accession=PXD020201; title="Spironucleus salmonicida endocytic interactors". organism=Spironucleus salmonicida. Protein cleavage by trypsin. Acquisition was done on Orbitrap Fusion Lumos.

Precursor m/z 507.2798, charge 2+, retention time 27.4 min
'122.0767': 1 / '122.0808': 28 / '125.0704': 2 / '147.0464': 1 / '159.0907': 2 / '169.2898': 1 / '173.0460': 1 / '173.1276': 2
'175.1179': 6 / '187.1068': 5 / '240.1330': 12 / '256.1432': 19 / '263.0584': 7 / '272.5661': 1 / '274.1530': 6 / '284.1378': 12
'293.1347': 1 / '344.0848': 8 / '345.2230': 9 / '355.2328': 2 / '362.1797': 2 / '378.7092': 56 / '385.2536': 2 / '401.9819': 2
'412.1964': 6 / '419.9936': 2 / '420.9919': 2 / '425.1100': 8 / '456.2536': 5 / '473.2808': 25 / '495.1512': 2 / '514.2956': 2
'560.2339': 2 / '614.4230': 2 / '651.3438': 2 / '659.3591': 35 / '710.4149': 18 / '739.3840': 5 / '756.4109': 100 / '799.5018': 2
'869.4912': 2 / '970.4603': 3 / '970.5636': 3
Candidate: GSLPWQGLR [85%]; or GSLPWQGIR [10%]
These differ only by I and L, which have the same mass.
Modified residues: none
Matched intensity: 71%
Bond coverage: 6 of 8
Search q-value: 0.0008
Precursor neutral mass: 1012.545 Da
Matched peaks for the leading candidate:
175.1179 → y_1 +R
345.2230 → y_3 +GL
473.2808 → y_4 +Q
659.3591 → y_5 +W
756.4109 → y_6 +P
378.7092 → y_6(2+)
869.4912 → y_7 +L
456.2536 → y_4-NH3
739.3840 → y_6-NH3
240.1330 → b_3-H2O
256.1432 → PW-CO internal
284.1378 → PW internal
412.1964 → PWQ internal
159.0907 → imm W